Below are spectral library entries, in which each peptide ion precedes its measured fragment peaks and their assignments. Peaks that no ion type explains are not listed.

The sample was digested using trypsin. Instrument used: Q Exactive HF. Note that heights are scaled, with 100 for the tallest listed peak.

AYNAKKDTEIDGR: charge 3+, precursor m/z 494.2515
[136.076]=100 Imm-Y / [158.092]=11 y1-NH3 / [175.119]=14 y1 / [186.087]=3 internal NA /
[200.139]=9 internal AK / [207.113]=49 a2 / [215.113]=4 y2-NH3 / [232.140]=57 y2 /
[235.109]=8 b2 / [244.129]=3 internal KD / [257.196]=3 internal KK / [278.114]=5 internal YN /
[330.142]=3 y3-NH3 / [347.166]=15 y3 / [349.150]=2 b3 / [460.253]=13 y4 /
[467.234]=5 y8 2+ / [531.281]=4 y9 2+ / [566.798]=3 y10 2+ / [571.283]=3 y5-H2O /
[589.294]=7 y5 / [623.823]=3 y11 2+ / [672.320]=3 y6-H2O / [690.341]=20 y6 /
[805.366]=23 y7 / [915.449]=3 y8-H2O / [933.458]=19 y8 / [1061.548]=3 y9
Probability correct: 99%

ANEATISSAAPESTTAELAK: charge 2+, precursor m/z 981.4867
[129.102]=22 y1-H2O / [155.081]=9 internal AT-H2O / [169.061]=16 b2-NH3 / [173.092]=9 internal AT /
[183.077]=10 internal EA-H2O / [186.088]=47 b2 / [201.087]=9 internal EA / [201.125]=9 y2-NH3 /
[218.150]=13 y2 / [226.082]=9 internal NE-H2O / [227.102]=10 internal PE / [244.093]=35 internal NE /
[287.135]=9 a3 / [296.125]=11 internal PES-H2O / [297.120]=16 b3-H2O / [298.104]=17 b3-NH3 /
[314.135]=17 internal PES / [315.129]=73 b3 / [331.235]=17 y3 / [369.141]=23 b4-NH3 /
[386.167]=21 b4 / [460.277]=21 y4 / [469.201]=32 b5-H2O / [487.219]=17 b5 /
[531.312]=23 y5 / [582.285]=15 b6-H2O / [632.364]=14 y6 / [820.436]=17 y8 /
[1046.533]=100 y10 / [1117.575]=44 y11 / [1188.603]=14 y12 / [1275.656]=24 y13 /
[1362.672]=47 y14 / [1475.746]=12 y15
Probability correct: 99%

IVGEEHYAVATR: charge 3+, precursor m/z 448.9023
[136.076]=57 Imm-Y / [158.093]=17 y1-NH3 / [175.119]=89 y1 / [185.165]=61 a2 /
[259.141]=12 y2-NH3 / [329.193]=18 y3-H2O / [330.180]=14 y3-NH3 / [347.204]=18 y3 /
[409.222]=14 y7 2+ / [446.273]=25 y4 / [453.174]=13 internal GEEH / [517.309]=86 y5 /
[566.772]=9 y10 2+ / [680.371]=100 y6 / [817.430]=24 y7 / [946.467]=11 y8
Probability correct: 99%